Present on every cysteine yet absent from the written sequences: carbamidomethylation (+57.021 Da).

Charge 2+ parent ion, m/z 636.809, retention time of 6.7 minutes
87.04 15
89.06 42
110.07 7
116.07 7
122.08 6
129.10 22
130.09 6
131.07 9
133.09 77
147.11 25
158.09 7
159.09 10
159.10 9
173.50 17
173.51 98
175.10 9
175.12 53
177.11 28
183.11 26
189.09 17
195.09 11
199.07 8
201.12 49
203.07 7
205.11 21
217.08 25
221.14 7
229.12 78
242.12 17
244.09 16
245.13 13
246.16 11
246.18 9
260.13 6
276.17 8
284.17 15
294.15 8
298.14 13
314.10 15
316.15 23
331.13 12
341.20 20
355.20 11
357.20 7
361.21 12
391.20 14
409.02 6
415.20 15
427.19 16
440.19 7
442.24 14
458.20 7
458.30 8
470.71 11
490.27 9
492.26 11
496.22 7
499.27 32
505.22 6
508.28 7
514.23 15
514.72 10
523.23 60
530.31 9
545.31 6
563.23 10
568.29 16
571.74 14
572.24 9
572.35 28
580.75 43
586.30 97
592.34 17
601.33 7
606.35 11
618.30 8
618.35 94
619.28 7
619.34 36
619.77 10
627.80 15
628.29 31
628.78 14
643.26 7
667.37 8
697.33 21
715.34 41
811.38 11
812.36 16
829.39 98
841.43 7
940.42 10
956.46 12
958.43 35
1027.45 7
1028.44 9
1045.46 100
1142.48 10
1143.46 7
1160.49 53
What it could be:
- STQDSSHNAVAR: 55%
Annotation: 110.07 (immonium H) | 158.09 (y1-NH3) | 175.12 (y1) | 189.09 (b2) | 246.16 (y2) | 505.22 (b10-H2O 2+) | 514.23 (b10 2+) | 530.31 (y5) | 627.80 (prec-H2O 2+) | 628.29 (prec-NH3 2+) | 667.37 (y6) | 841.43 (y8) | 956.46 (y9) | 1027.45 (b10)

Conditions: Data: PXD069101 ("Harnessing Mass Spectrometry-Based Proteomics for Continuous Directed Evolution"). The sample is from Saccharomyces cerevisiae. Sample details: method: nano C18 LC, Orbitrap Fusion DDA, label-free. Proteins were digested with trypsin. Acquired with HCD fragmentation.